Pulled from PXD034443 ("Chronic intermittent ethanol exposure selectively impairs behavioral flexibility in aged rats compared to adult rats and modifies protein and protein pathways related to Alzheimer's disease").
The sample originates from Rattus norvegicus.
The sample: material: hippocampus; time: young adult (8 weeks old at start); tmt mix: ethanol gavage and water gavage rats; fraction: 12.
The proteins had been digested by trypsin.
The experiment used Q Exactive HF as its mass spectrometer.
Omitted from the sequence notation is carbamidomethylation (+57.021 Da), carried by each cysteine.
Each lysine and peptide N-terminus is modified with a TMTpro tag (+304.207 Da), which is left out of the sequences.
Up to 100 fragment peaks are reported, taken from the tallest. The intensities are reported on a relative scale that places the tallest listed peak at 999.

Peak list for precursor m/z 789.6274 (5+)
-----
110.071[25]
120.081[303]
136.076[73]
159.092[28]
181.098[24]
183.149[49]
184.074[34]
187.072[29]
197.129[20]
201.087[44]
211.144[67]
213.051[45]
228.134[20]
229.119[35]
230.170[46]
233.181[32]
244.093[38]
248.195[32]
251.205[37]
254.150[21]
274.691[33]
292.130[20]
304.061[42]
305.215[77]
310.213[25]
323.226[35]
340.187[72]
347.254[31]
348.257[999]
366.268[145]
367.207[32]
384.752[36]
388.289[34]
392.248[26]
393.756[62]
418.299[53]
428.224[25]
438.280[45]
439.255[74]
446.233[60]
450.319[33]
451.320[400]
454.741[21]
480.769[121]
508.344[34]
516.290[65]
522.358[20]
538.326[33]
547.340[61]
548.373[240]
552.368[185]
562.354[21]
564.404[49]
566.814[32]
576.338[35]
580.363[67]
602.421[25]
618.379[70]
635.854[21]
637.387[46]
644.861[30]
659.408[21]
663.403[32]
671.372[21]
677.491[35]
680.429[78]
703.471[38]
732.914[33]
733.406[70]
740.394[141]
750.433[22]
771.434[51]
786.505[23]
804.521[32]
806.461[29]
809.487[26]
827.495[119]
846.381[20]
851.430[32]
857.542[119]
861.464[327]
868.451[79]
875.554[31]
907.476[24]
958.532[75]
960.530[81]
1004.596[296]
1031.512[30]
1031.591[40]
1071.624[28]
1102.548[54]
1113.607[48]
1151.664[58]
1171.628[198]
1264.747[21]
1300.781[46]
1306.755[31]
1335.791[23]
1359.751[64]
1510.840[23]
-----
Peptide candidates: {"LEADQVATGVAIGMGMVPLEVVSETALMFQTK": "90%"}
Modified residues: only the fixed ones
Share of listed intensity explained: 35%
Bond coverage: 13 of 31
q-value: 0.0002
Species: Rattus norvegicus
Neutral mass: 3943.101 Da
Stretches of unproven order: A7-A11, I12-A26
What each peak is: {"120.081": "imm F", "228.134": "GVA internal", "305.215": "tag ion", "310.213": "VPL internal", "340.187": "PLE internal", "418.299": "b1", "439.255": "VPLE internal", "451.320": "y1", "538.326": "PLEVV internal", "547.340": "b2", "552.368": "y2", "618.379": "b3", "663.403": "y3-NH3", "680.429": "y3", "733.406": "b4", "809.487": "y4-H2O", "827.495": "y4", "861.464": "b5", "958.532": "y5", "960.530": "b6", "1071.624": "y6", "1171.628": "b9-H2O", "1359.751": "b11"}